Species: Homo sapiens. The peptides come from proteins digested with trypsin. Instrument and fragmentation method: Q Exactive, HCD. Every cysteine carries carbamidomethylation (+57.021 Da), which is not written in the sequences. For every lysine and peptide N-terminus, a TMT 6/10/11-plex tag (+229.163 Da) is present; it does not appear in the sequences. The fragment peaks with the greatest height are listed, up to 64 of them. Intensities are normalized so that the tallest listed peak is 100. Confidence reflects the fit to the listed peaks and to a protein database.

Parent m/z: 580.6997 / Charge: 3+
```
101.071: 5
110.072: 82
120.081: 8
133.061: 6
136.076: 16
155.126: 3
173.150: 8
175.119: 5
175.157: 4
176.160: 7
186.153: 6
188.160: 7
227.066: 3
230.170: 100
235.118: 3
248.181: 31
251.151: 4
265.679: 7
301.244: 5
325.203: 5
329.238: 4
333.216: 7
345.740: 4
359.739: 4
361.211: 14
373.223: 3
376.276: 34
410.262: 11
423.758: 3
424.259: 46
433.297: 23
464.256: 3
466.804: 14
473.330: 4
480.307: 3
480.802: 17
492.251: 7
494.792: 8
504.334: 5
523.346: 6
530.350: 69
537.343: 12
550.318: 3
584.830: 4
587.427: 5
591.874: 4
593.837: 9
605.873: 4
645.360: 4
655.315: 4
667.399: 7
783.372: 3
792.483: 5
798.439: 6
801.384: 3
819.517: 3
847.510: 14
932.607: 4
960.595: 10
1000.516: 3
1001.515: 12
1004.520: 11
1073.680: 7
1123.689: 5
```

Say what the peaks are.
376.28: y1
433.30: y2
530.35: y3
265.68: y3²⁺
587.43: b1
359.74: b2²⁺
847.51: b3
424.26: b3²⁺
960.60: b4
480.80: b4²⁺
1073.68: b5
537.34: b5²⁺
605.87: b6²⁺
819.52: a3
932.61: a4
235.12: int. HP
251.15: int. LH
110.07: H immonium
230.17: cleaved tag

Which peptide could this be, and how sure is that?
KMEILHPGK, probability 0.99

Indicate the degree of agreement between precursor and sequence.
theoretical_mz=580.6985; error=+2.1 ppm.

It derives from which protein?
Complement component C6 (C6, P13671), residues 923 to 931.

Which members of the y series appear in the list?
y1, y2 and y3.